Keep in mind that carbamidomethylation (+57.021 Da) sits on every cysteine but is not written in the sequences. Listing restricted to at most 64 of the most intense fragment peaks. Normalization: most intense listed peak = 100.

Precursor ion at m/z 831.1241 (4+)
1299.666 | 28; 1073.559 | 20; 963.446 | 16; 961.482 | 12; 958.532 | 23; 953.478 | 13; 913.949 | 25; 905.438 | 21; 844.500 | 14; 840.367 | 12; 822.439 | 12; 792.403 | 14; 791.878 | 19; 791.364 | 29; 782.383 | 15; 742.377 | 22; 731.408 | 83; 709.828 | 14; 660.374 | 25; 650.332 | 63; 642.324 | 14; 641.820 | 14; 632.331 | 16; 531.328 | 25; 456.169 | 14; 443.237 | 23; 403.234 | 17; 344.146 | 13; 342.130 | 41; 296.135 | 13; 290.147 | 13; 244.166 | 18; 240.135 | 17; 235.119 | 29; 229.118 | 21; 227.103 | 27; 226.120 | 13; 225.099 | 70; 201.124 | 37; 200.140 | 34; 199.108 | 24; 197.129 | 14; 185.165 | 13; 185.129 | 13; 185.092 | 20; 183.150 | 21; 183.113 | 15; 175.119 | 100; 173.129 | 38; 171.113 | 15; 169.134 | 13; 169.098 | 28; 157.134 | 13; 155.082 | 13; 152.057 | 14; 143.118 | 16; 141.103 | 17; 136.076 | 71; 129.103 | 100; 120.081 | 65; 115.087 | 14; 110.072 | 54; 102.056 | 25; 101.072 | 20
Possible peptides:
  KAT[Phospho]RNS[Phospho]QKEGGAAGYVEDPEDNIAEKLDR | 90%
PTMs: phosphorylation on T3 and phosphorylation on S6
Formula: C131H215N41O56P2
Calculated monoisotopic mass: 3320.4712 Da
Precursor error: -1.2 ppm
Fragment matches: 175.119 -> y1; 731.408 -> y6; 136.076 -> Y immonium; 650.332 -> y11^2; 342.130 -> int EDP; 200.140 -> b2; 791.364 -> b15-H3PO4^2; 1299.666 -> y11; 531.328 -> y4; 660.374 -> y5; 102.056 -> E immonium; 958.532 -> y8; 905.438 -> b17-H3PO4^2; 1073.559 -> y9; 101.072 -> Q immonium; 791.878 -> b15-H3PO4^2 13C; 403.234 -> y3; 183.113 -> b2-NH3; 844.500 -> y7; 456.169 -> int PEDN; 709.828 -> b14-H3PO4^2; 642.324 -> y11-NH3^2 13C; 641.820 -> y11-NH3^2; 344.146 -> int VED; 290.147 -> y2; 840.367 -> b15^2

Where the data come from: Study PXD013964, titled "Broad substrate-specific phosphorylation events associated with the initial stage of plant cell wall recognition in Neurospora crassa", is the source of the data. The sample derives from Neurospora crassa. Sample details: strain: FGSC 2489; genotype: wild type; medium: Vogel's salts, pre-grown on 2% sucrose; treatment: D-xylose; dose: 2 mM; time: 2 minute; extract: IMAC phosphopeptide enrichment. The data come from Q Exactive.